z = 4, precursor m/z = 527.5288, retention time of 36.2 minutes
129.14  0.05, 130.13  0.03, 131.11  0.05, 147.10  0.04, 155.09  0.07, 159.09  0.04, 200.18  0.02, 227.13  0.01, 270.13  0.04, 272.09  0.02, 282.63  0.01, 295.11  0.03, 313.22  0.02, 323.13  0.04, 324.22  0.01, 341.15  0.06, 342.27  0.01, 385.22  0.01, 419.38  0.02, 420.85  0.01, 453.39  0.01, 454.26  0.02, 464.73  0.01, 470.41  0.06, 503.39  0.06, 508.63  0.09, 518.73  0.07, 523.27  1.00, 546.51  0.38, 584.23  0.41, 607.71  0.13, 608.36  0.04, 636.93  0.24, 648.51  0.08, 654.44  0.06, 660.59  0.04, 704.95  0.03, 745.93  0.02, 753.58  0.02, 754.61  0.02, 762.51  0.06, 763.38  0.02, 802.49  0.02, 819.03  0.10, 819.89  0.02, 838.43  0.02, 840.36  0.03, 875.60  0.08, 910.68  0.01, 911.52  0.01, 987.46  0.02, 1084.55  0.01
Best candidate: QASALIDRPAPFFERSSSK
Chance of being right: 99%
Formula: C93H147N27O29
Mass error: +0.1 ppm
Bond coverage: 10 of 18
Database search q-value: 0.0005
Taxon: Mus musculus
Measured neutral mass: 2106.086 Da
Labelled peaks: parent-H2O^4+ 523.27, b6 or y15^3+ 584.23, y14^3+ 546.51, y17^3+ 636.93, y16^3+ 607.71, y14^2+ 819.03, y13^3+ 508.63, y15^2+ 875.60, y13^2+ 762.51, b10-H2O^2+ 503.39, b4-NH3 341.15, y12^3+ 470.41, y1-H2O 129.14, y18^3+ 660.59, b3-NH3 270.13, y1 147.10, y7 840.36, y12^2+ 704.95, b2 200.18, y9 1084.55

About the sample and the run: The sample was sourced from Mus musculus. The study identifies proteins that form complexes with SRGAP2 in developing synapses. Sample details: strain: Swiss; material: brain synaptic membrane fraction; time: postnatal day 15; extract: co-immunoprecipitation, on-bead tryptic digest. The protease used was trypsin. Instrument = Orbitrap Fusion; fragmentation = HCD. MS2 resolution: low (0.5 m/z tolerance).